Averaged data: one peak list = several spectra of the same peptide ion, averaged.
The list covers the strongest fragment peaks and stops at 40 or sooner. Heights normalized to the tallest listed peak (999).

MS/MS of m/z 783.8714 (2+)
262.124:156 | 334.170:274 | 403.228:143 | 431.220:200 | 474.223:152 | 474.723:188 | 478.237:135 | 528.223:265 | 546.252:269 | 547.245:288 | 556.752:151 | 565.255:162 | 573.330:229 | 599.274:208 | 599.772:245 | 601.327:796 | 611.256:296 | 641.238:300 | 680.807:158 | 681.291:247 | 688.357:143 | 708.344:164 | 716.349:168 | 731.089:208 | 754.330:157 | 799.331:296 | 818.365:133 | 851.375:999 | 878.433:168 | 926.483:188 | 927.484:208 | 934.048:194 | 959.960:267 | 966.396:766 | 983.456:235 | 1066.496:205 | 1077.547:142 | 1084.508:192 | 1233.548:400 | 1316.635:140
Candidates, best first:
- GIYPAVDPLDSTSTM, probability 99%
Modifications: none | Calculated monoisotopic mass: 1565.7283 Da | Matched intensity: 50% | Bond coverage: 7 of 14 | From protein: ATP synthase subunit beta, chloroplastic (atpB, P00827) | Order not shown by the fragments: G1-Y3, A5-V6, D10-S13, T14-M15
Peak annotations:
334.17: b3
403.23: a4
431.22: b4
573.33: a6
601.33: b6
641.24: y6
688.36: a7
716.35: b7
754.33: y7
851.38: y8
926.48: b9
927.48: b9+i
966.40: y9
1233.55: y12
1316.64: b13

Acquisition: Organism: Zea mays. Fragmentation type: CID.